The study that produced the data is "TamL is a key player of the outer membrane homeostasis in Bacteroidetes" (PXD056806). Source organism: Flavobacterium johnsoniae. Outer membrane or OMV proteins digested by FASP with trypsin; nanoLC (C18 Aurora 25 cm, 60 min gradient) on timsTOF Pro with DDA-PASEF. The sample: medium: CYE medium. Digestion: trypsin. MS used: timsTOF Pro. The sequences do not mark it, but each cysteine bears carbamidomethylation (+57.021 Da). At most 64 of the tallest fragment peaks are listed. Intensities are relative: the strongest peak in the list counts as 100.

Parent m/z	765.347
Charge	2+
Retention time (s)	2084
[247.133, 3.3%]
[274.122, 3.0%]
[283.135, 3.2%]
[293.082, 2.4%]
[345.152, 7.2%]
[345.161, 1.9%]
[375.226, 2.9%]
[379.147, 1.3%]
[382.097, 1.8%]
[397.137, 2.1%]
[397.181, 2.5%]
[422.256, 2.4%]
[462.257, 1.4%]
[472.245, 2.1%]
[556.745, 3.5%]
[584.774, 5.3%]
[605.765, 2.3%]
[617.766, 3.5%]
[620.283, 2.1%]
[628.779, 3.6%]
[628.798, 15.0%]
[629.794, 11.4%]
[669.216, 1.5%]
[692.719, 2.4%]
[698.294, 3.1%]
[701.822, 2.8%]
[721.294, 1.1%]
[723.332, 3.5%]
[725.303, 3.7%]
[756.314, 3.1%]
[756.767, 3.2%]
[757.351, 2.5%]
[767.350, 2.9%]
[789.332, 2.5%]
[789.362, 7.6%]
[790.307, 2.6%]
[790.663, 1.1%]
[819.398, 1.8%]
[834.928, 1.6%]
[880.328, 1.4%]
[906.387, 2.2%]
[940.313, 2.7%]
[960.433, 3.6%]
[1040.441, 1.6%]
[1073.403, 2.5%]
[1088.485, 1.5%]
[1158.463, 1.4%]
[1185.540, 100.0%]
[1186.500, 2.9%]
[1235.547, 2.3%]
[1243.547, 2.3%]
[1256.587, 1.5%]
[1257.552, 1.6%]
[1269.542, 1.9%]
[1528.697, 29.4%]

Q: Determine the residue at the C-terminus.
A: Lysine [K].

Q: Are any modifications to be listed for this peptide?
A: No, none.

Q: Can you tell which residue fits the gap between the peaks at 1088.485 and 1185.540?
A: Between the peaks lies a gap of 97.055, matching proline (P), for which the residue mass is 97.053.

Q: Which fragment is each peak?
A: 375.226 -> y3 | 462.257 -> y4 | 789.362 -> y7 | 960.433 -> y9 | 1088.485 -> y10 | 1185.540 -> y11 | 1256.587 -> y12 | 628.798 -> y12^2+ | 274.122 -> b2 | 345.152 -> b3 | 620.283 -> y12-NH3^2+ | 723.332 -> b7-H2O | 397.181 -> internal PQGN

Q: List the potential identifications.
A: {"SWAPQGNPDDSIDK": "99%"}